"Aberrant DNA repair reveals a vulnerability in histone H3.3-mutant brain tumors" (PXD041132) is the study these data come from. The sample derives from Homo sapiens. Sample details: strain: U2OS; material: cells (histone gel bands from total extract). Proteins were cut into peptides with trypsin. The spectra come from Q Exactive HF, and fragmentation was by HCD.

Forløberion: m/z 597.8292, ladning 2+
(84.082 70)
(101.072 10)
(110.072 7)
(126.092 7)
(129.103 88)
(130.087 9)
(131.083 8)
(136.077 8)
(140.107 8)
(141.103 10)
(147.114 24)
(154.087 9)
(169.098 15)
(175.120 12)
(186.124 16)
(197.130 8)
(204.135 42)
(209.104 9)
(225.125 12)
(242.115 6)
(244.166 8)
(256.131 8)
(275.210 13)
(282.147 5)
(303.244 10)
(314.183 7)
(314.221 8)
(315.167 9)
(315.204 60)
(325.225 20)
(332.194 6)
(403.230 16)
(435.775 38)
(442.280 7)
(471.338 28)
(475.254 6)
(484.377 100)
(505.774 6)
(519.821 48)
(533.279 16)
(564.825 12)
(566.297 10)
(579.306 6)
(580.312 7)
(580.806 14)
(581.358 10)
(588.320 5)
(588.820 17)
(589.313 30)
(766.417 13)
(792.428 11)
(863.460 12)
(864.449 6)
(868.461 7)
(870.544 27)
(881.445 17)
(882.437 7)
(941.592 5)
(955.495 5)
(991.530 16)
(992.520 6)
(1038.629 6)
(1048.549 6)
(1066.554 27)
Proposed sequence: KGKDSLYAQGK
Assignment confidence: 99%
Could also be: n/a
Mods: none; Elemental formula: C52H87N15O17; Error: +2.9 ppm; Bonds covered: 9 of 10; Neutral mass: 1193.644 Da; Residues the ladder does not order: S5-L6
Annotation: [(84.082, "immonium K-NH3"), (101.072, "immonium Q"), (129.103, "y1-H2O"), (130.087, "y1-NH3"), (136.077, "immonium Y"), (147.114, "y1"), (169.098, "b2-NH3"), (186.124, "b2"), (204.135, "y2"), (314.183, "y3-H2O"), (314.221, "b3"), (315.167, "y3-NH3"), (332.194, "y3"), (403.230, "y4"), (566.297, "y5"), (588.820, "prec-H2O++"), (589.313, "prec-NH3++"), (766.417, "y7"), (792.428, "b7"), (863.460, "b8"), (881.445, "y8"), (991.530, "b9"), (992.520, "y9-NH3"), (1048.549, "b10"), (1066.554, "y10")]